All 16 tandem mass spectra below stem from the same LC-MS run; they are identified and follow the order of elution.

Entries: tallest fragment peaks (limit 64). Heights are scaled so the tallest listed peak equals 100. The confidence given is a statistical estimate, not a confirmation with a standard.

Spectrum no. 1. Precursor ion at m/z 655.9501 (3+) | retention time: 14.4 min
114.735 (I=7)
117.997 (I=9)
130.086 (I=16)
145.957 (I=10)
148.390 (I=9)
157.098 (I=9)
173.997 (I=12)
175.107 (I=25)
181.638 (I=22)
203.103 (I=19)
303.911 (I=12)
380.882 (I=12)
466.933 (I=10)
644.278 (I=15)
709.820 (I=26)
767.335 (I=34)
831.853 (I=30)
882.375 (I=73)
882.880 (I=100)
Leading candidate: TTTEDNQTNGREEEEGR, probability 0.90
Mods: none
Assignments:
175.107	a2
203.103	b2
644.278	y11-NH3++
709.820	y12++
767.335	y13++
831.853	y14++
882.375	y15++
882.880	y15++ isotope

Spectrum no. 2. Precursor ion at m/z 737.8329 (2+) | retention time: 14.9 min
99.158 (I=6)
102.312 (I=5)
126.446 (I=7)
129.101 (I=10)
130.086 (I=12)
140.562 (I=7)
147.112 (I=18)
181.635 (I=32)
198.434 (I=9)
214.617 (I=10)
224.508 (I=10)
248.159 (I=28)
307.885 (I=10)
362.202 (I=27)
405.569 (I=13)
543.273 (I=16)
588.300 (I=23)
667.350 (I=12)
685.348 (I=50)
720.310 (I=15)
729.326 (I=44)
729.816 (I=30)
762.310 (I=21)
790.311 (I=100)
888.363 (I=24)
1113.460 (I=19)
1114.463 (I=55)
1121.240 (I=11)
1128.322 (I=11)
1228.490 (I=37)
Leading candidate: MGSDRDGAPPENTK, probability 0.90
Mods: none
Assignments:
129.101	y1-H2O
130.086	y1-NH3
147.112	y1
248.159	y2
362.202	y3
588.300	y5
685.348	y6
790.311	b8
1113.460	b11

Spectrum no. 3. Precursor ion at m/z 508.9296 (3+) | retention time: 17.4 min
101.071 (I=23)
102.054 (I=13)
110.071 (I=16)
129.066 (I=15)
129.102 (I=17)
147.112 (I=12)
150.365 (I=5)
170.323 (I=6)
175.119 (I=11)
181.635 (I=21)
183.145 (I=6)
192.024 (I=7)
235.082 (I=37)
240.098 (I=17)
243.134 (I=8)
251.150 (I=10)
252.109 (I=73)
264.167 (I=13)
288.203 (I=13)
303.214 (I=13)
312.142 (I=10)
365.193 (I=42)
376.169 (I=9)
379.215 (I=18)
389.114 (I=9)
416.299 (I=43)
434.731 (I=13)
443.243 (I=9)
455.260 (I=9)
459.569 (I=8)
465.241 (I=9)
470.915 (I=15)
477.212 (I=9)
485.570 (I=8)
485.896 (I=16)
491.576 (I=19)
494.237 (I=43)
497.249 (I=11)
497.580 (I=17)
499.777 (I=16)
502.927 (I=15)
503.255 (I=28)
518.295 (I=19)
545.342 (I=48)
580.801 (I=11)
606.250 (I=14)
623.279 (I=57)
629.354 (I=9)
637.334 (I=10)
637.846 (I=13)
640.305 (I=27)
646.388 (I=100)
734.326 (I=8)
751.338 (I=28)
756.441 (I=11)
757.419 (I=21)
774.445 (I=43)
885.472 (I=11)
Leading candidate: NHLEEQQTEIRK, probability 0.99
Mods: none
Assignments:
101.071	imm. Q
102.054	imm. E
110.071	imm. H
129.102	y1-H2O
147.112	y1
235.082	b2-NH3
243.134	int(LE)
251.150	int(HL)
252.109	b2
264.167	y4-H2O++
303.214	y2
312.142	b5++
365.193	b3
376.169	b6++
379.215	y6-NH3++
416.299	y3
443.243	y7-NH3++
470.915	y11+++
477.212	b4-NH3
494.237	b4
502.927	parent-H2O+++
503.255	parent-NH3+++
545.342	y4
580.801	y9++
606.250	b5-NH3
623.279	b5
629.354	y5-NH3
637.334	y10++
646.388	y5
751.338	b6
756.441	y6-H2O
757.419	y6-NH3
774.445	y6
885.472	y7-NH3

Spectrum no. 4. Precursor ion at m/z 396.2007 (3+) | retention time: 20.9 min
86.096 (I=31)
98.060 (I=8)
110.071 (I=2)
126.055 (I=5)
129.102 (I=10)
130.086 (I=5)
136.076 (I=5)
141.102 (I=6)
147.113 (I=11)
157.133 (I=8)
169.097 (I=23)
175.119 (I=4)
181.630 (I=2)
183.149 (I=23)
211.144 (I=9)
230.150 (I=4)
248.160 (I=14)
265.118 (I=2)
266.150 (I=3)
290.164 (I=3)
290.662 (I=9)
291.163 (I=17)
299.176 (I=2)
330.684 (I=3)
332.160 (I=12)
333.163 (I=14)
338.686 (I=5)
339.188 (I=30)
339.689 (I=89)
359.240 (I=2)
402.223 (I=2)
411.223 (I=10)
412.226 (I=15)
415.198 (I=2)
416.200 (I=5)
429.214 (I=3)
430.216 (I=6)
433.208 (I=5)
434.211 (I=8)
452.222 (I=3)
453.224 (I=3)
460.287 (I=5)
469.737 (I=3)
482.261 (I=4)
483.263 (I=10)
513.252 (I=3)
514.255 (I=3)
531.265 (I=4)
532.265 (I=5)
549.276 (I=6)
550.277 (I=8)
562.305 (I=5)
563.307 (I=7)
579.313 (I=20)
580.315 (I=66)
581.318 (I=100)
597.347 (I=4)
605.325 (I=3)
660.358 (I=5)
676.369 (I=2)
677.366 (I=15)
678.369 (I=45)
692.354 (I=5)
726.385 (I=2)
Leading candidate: AIM(+15.99)EEHTLAR, probability 0.99
Mods: oxidation on M3
Assignments:
86.096	imm. L/I
110.071	imm. H
157.133	a2
175.119	y1
290.662	y5-NH3++
299.176	y5++
332.160	b3
359.240	y3
460.287	y4
549.276	y9-H2O++
580.315	y5-NH3
597.347	y5
726.385	y6

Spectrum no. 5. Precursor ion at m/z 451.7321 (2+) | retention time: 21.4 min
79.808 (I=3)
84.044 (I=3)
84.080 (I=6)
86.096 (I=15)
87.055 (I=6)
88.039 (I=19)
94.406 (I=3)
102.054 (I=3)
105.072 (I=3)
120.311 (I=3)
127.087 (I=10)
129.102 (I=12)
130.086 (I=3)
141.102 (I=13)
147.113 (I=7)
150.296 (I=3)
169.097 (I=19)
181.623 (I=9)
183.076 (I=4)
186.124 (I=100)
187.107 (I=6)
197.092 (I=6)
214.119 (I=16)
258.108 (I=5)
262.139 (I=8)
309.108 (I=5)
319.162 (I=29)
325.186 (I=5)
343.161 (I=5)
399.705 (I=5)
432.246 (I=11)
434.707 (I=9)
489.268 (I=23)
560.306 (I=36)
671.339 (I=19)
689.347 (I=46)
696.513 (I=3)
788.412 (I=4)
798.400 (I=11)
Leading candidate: NVEAGLGDK, probability 0.99
Mods: none
Assignments:
84.044	imm. E-H2O
84.080	imm. K-NH3
86.096	imm. L/I
87.055	a1
88.039	imm. D
102.054	imm. E
129.102	y1-H2O
130.086	y1-NH3
147.113	y1
186.124	a2
197.092	b2-NH3
214.119	b2
258.108	int(EAG)
262.139	y2
319.162	y3
343.161	b3
432.246	y4
489.268	y5
560.306	y6
671.339	y7-H2O
689.347	y7
788.412	y8

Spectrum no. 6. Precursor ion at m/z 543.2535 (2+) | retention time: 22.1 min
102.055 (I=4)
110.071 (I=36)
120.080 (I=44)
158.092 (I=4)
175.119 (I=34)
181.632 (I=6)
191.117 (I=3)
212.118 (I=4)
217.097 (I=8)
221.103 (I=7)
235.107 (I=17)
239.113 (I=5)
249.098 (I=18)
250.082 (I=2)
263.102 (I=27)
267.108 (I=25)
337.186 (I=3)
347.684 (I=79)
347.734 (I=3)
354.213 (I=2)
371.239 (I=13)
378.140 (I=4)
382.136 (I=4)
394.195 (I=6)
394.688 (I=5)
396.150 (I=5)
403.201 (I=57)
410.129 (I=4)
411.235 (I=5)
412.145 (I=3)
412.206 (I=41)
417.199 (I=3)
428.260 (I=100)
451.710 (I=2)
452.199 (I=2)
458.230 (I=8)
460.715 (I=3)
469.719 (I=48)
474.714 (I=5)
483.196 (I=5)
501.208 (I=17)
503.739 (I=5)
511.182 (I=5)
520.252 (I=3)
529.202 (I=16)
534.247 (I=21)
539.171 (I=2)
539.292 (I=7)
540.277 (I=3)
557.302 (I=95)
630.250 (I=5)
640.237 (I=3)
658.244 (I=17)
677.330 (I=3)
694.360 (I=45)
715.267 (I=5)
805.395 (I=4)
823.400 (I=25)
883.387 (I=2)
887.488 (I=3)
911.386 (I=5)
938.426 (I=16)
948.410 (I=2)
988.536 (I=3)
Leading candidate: FDEHEGPVR, probability 0.99
Mods: none
Assignments:
102.055	imm. E
110.071	imm. H
120.080	imm. F
158.092	y1-NH3
175.119	y1
235.107	a2
239.113	int(EH-CO)
249.098	int(EH-H2O)
263.102	b2
267.108	int(EH)
347.684	y6++
354.213	y3-NH3
371.239	y3
378.140	int(EHE-H2O)
382.136	int(DEH)
396.150	int(EHE)
403.201	y7-H2O++
411.235	y4-NH3
412.206	y7++
428.260	y4
460.715	y8-H2O++
469.719	y8++
501.208	a4
529.202	b4
534.247	parent-H2O++
539.292	y5-H2O
540.277	y5-NH3
557.302	y5
630.250	a5
640.237	b5-H2O
658.244	b5
677.330	y6-NH3
694.360	y6
715.267	b6
805.395	y7-H2O
823.400	y7
883.387	a8
911.386	b8
938.426	y8

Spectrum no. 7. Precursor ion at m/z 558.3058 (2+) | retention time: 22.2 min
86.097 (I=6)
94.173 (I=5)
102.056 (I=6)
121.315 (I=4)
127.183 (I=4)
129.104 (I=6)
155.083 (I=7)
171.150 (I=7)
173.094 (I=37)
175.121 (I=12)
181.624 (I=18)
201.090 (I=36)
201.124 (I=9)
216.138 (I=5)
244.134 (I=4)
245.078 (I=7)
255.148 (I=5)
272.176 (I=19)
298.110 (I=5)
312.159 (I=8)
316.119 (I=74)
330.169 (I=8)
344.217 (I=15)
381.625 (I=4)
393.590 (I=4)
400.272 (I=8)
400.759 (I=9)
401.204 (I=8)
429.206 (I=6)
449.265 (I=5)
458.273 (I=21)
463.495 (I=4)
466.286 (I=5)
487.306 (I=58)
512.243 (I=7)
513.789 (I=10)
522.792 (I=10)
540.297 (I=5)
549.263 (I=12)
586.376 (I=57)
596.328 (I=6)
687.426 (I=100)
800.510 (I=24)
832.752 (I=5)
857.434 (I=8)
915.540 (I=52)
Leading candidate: AEDLTVSKPR, probability 0.99
Mods: none
Assignments:
86.097	imm. L/I
102.056	imm. E
173.094	a2
175.121	y1
201.090	b2
201.124	int(TV)
216.138	int(SK)
255.148	y2-NH3
272.176	y2
298.110	b3-H2O
312.159	int(DLT-H2O)
316.119	b3
330.169	int(DLT)
344.217	y6++
400.272	y3
400.759	y7++
429.206	b4
449.265	y8-H2O++
458.273	y8++
487.306	y4
512.243	b5-H2O
513.789	y9-H2O++
522.792	y9++
586.376	y5
687.426	y6
800.510	y7
915.540	y8

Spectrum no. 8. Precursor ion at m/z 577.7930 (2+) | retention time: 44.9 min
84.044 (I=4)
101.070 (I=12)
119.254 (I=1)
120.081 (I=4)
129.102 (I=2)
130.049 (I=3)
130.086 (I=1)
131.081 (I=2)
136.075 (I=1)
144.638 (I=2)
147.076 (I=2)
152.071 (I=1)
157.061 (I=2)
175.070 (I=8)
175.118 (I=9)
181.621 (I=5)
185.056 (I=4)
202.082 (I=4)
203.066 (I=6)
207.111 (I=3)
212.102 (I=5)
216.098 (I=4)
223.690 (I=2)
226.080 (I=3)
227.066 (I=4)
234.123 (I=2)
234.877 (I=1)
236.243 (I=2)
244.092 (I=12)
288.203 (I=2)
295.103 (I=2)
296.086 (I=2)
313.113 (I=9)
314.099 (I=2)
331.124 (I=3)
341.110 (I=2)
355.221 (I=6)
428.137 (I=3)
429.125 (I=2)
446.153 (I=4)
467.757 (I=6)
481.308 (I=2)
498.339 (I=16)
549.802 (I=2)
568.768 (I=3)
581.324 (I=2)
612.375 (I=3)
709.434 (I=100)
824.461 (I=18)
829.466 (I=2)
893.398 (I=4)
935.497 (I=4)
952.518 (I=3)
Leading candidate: DSQDPNPLIR, probability 0.99
Mods: none
Assignments:
84.044	imm. Q-NH3
101.070	imm. Q
175.070	a2
175.118	y1
185.056	b2-H2O
203.066	b2
212.102	int(PN)
216.098	int(SQ)
244.092	int(QD)
288.203	y2
313.113	b3-H2O
314.099	b3-NH3
331.124	b3
355.221	y6++
428.137	b4-H2O
429.125	b4-NH3
446.153	b4
467.757	y8-H2O++
481.308	y4-NH3
498.339	y4
709.434	y6
824.461	y7
935.497	y8-NH3
952.518	y8

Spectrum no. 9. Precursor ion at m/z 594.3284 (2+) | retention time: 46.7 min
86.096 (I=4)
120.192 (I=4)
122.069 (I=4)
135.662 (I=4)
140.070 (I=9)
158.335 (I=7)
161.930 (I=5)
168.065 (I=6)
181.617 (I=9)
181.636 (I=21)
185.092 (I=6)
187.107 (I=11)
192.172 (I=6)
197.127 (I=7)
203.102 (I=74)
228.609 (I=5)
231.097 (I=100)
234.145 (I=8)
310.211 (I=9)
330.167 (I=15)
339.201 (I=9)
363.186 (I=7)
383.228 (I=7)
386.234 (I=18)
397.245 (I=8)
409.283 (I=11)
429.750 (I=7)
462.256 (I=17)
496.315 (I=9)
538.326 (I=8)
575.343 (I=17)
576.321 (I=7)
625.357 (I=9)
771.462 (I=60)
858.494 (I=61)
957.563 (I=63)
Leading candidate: TEVSPVIVESK, probability 0.99
Mods: none
Assignments:
86.096	imm. L/I
185.092	int(SP)
187.107	int(VS)
197.127	int(PV)
203.102	a2
231.097	b2
234.145	y2
310.211	int(PVI)
330.167	b3
363.186	y3
383.228	int(VSPV)
386.234	y7++
397.245	int(SPVI)
409.283	int(PVIV)
429.750	y8++
462.256	y4
538.326	int(PVIVE)
575.343	y5
625.357	int(PVIVES)
771.462	y7
858.494	y8
957.563	y9

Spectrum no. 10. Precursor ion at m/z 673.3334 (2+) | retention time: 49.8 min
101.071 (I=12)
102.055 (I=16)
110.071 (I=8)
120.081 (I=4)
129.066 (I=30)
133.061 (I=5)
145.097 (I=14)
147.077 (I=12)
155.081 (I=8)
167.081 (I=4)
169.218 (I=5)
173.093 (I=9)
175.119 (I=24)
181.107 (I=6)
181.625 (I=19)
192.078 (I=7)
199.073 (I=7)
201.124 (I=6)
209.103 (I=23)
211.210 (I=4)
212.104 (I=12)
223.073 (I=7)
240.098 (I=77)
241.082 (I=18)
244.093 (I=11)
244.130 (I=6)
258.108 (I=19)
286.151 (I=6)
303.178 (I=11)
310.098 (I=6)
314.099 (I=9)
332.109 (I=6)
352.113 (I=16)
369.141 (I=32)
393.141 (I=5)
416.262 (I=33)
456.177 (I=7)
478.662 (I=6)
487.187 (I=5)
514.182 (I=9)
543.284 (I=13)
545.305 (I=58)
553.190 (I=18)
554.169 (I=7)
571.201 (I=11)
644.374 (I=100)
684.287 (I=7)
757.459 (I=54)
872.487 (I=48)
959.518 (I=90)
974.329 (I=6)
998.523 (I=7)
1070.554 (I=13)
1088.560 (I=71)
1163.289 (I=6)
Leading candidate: EQESDIVELQR, probability 0.99
Mods: none
Assignments:
101.071	imm. Q
102.055	a1
175.119	y1
240.098	b2-H2O
241.082	b2-NH3
258.108	b2
286.151	y2-NH3
303.178	y2
314.099	int(ESD-H2O)
332.109	int(ESD)
369.141	b3-H2O
416.262	y3
456.177	b4-H2O
545.305	y4
571.201	b5-H2O
644.374	y5
684.287	b6-H2O
757.459	y6
872.487	y7
959.518	y8
1070.554	y9-H2O
1088.560	y9

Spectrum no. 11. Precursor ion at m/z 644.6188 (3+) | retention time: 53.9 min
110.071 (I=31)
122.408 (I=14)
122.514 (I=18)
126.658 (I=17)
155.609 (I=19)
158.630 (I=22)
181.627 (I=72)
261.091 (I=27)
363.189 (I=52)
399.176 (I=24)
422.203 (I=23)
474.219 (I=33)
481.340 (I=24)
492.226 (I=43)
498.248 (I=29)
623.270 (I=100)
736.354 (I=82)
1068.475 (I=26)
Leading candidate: VNFHPNDNEELMETDK, probability 0.90
Mods: none
Assignments:
110.071	imm. H
261.091	int(ME)
363.189	y3
399.176	int(NFH)
474.219	y4-H2O
492.226	y4
498.248	b4
623.270	y5
736.354	y6

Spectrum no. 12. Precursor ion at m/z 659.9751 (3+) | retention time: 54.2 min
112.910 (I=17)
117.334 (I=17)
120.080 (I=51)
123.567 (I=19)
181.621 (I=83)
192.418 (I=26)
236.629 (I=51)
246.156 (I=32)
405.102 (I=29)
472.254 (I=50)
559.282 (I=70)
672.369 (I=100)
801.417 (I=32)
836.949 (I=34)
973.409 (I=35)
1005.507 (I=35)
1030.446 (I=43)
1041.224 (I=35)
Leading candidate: KAGNDATDAEGFELSPEAR, probability 0.90
Mods: none
Assignments:
120.080	b3-H2O++
236.629	y4++
246.156	y2
472.254	y4
559.282	y5
672.369	y6
801.417	y7
973.409	b10
1005.507	y9
1030.446	b11

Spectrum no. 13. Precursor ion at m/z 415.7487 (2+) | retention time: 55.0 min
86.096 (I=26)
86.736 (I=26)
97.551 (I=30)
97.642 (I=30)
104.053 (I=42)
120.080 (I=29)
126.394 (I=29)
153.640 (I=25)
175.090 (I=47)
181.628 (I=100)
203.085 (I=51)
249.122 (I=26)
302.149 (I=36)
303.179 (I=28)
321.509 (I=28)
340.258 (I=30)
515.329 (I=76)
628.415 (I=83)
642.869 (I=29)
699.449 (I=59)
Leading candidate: MALVIGAR, probability 0.98
Mods: none
Assignments:
86.096	imm. L/I
104.053	imm. M
175.090	a2
203.085	b2
303.179	y3
515.329	y5
628.415	y6
699.449	y7

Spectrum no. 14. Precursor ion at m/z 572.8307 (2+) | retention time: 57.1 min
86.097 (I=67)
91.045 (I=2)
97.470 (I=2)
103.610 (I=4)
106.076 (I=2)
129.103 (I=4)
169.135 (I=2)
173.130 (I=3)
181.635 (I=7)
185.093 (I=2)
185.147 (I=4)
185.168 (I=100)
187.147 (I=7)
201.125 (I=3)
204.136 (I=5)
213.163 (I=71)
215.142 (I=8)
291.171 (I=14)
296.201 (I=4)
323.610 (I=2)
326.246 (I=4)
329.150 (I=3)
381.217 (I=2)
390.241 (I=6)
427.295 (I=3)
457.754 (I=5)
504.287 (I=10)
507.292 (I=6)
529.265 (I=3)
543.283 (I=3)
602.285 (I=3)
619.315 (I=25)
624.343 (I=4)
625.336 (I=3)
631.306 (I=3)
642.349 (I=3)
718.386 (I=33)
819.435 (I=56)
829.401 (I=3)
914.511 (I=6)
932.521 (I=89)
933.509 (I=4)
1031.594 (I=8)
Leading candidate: IVLTVDNVSGK, probability 0.99
Mods: none
Assignments:
86.097	imm. L/I
129.103	y1-H2O
173.130	int(TV-CO)
185.168	a2
187.147	int(LT-CO)
201.125	int(TV)
204.136	y2
213.163	b2
215.142	int(LT)
291.171	y3
326.246	b3
329.150	int(VDN)
390.241	y4
427.295	b4
457.754	y9-H2O++
504.287	y5
507.292	y10-H2O++
602.285	y6-NH3
619.315	y6
718.386	y7
819.435	y8
914.511	y9-H2O
932.521	y9
1031.594	y10

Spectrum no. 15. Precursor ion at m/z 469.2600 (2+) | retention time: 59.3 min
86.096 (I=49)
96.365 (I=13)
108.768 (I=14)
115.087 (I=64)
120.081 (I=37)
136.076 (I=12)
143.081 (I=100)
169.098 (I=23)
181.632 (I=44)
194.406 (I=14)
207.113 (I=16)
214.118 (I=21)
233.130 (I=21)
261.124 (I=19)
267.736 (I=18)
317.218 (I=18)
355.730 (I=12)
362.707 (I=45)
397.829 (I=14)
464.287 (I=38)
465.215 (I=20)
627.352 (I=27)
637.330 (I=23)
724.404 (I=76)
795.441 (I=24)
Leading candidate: AAAPYFGIK, probability 0.95
Mods: none
Assignments:
86.096	imm. L/I
115.087	a2
120.081	imm. F
136.076	imm. Y
143.081	b2
169.098	int(AP)
214.118	b3
233.130	int(PY-CO)
261.124	int(PY)
317.218	y3
362.707	y6++
464.287	y4
465.215	int(PYFG)
627.352	y5
724.404	y6
795.441	y7

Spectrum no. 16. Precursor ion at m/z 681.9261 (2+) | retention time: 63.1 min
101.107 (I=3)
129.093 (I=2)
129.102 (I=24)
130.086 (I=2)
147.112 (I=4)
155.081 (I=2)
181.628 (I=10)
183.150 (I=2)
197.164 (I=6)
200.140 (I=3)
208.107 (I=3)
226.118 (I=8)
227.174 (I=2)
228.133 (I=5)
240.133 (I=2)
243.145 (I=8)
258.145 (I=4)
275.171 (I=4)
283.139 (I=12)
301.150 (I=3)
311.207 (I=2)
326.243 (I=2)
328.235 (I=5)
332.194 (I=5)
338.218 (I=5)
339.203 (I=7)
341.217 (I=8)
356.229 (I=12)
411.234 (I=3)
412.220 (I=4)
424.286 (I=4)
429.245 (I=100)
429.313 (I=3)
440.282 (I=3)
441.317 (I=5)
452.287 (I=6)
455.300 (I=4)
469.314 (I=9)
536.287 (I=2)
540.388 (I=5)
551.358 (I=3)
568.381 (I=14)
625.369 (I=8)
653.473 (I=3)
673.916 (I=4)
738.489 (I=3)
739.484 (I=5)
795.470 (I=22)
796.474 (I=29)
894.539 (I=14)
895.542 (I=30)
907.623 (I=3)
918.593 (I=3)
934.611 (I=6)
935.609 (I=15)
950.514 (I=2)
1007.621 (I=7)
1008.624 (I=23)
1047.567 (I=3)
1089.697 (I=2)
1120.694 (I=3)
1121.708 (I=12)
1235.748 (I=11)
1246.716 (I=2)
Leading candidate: KNILVIGPVPGQK, probability 0.99
Mods: none
Assignments:
101.107	a1
129.102	y1-H2O
130.086	y1-NH3
147.112	y1
155.081	int(GP)
200.140	int(NI-CO)
226.118	b2-NH3
227.174	int(IL)
228.133	int(NI)
243.145	b2
258.145	y2-NH3
275.171	y2
283.139	int(PGQ)
326.243	int(ILV)
328.235	a3
332.194	y3
338.218	b3-H2O
339.203	b3-NH3
341.217	int(NIL)
356.229	b3
411.234	y4-H2O
412.220	y4-NH3
429.245	y4
441.317	a4
452.287	b4-NH3
469.314	b4
540.388	a5
551.358	b5-NH3
568.381	b5
625.369	y6
738.489	b7
795.470	y8
894.539	y9
934.611	b9
1007.621	y10

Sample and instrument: Organism: Arabidopsis thaliana. Immunoprecipitation of tagged DCS proteins, on-bead Lys-C/trypsin digestion, StageTip cleanup; Easy-nLC 1200 with a 35 cm C18 column, 75 min gradient; Orbitrap Eclipse DDA with HCD fragmentation and ion-trap MS2. Sample conditions: genotype: DCS1 overexpression (YFP tag); treatment: immunoprecipitation bait DCS1 (YFP tag). Proteolysis: trypsin. The spectra were recorded with HCD fragmentation.